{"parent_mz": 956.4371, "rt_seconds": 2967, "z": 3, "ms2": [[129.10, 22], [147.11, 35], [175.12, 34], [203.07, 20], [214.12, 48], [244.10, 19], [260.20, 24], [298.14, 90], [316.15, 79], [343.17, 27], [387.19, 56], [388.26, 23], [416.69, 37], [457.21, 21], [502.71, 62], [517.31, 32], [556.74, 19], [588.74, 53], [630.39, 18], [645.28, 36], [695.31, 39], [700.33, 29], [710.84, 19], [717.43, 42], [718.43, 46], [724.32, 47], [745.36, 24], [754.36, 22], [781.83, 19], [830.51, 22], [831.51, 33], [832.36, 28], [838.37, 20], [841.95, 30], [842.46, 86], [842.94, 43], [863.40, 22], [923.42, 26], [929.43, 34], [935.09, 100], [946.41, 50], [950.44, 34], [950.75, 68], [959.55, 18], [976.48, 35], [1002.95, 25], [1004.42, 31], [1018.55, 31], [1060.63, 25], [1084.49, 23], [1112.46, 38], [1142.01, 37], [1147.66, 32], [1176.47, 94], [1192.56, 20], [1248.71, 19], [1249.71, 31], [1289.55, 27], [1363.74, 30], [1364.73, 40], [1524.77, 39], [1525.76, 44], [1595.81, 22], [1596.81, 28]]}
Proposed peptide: VNENKDYLSELDSAIGDGDHGMNM[Oxidation]AR
P(correct): 0.55
Next best: VNENKDYLSELDSAIGDGDHGM[Oxidation]NMAR, 0.45
Protein match: phosphoenolpyruvate--glycerone phosphotransferase (dhaL, A0AAW9K7H3) | Organism: Carnobacterium maltaromaticum | Observed mass: 2866.289 Da
Assigned peaks (best match): 175.12 [y(1)]; 214.12 [b(2)]; 244.10 [internal NE]; 343.17 [b(3)]; 416.69 [y(7)(2+)]; 457.21 [b(4)]; 502.71 [y(9)(2+)]; 556.74 [y(11)-CH4SO(2+)]; 588.74 [y(11)(2+)]; 645.28 [y(12)(2+)]; 695.31 [y(6)]; 700.33 [b(6)]; 710.84 [b(12)(2+)]; 724.32 [y(14)(2+)]; 745.36 [b(13)-H2O(2+)]; 754.36 [b(13)(2+)]; 781.83 [y(15)(2+)]; 832.36 [y(7)]; 838.37 [y(16)(2+)]; 863.40 [b(7)]; 946.41 [y(18)(2+)]; 950.44 [p-H2O(3+)]; 976.48 [b(8)]; 1002.95 [y(19)(2+)]; 1004.42 [y(9)]; 1084.49 [y(20)(2+)]; 1142.01 [y(21)(2+)]; 1176.47 [y(11)]; 1192.56 [b(10)]; 1289.55 [y(12)]
Probably co-isolated: DSIAC[Carbamidomethyl]DTSTQLSLEQIK, 2+, precursor 954.98. Ions: 147.11 [y(1)]; 203.07 [b(2)]; 260.20 [y(2)]; 316.15 [b(3)]; 387.19 [b(4)]; 517.31 [y(4)]; 630.39 [y(5)]; 717.43 [y(6)]; 830.51 [y(7)]

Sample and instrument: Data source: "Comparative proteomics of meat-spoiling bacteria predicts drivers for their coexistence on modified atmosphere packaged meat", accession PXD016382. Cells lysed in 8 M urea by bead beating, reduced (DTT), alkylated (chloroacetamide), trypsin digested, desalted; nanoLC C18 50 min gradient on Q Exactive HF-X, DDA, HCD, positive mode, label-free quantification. The digestion used trypsin. Spectra from Q Exactive HF-X, fragmentation method HCD.